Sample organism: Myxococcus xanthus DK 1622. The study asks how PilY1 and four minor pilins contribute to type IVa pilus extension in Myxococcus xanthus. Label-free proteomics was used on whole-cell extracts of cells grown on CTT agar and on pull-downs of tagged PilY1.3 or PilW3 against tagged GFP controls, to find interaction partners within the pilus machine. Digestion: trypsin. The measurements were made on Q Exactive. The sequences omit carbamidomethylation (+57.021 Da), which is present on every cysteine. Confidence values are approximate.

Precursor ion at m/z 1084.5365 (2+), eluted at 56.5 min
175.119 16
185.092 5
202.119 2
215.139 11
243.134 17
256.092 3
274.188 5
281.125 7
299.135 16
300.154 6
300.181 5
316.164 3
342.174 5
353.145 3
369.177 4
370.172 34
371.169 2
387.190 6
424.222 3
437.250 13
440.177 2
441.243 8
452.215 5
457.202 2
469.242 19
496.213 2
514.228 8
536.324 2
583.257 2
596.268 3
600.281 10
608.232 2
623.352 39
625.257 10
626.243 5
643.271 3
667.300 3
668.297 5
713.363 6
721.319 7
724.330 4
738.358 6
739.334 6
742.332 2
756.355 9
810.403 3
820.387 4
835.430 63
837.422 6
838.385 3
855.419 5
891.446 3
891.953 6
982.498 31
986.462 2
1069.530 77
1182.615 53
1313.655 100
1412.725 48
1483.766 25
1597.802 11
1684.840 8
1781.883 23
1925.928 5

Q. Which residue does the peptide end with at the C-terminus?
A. The residue is arginine (R).

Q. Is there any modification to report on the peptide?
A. No reportable modification.

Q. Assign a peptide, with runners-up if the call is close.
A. IEGSPSNAVMLSFPDSVYVR
Confidence: high, 99%
Lower-ranked matches: none close

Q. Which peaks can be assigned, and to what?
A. y1 (175.119); internal SP (185.092); a2 (215.139); b2 (243.134); y2 (274.188); internal PSN-H2O (281.125); internal PSN (299.135); b3 (300.154); b4-H2O (369.177); internal PSNA (370.172); b4 (387.190); y3 (437.250); internal PSNAV (469.242); y4 (536.324); internal PSNAVM (600.281); y5 (623.352); b7-H2O (667.300); b8 (756.355); y7 (835.430); b9-NH3 (838.385); b9 (855.419); y16++ (891.446); y8 (982.498); b10 (986.462); y9 (1069.530); y10 (1182.615); y11 (1313.655); y12 (1412.725); y13 (1483.766); y14 (1597.802); y15 (1684.840); y16 (1781.883); y18 (1925.928)

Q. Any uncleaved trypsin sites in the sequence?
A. None present.

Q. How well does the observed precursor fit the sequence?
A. The calculated m/z comes out at 1084.5383, for an error of -1.6 ppm.

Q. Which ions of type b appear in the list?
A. b2, b3, b4, b8, b9 and b10.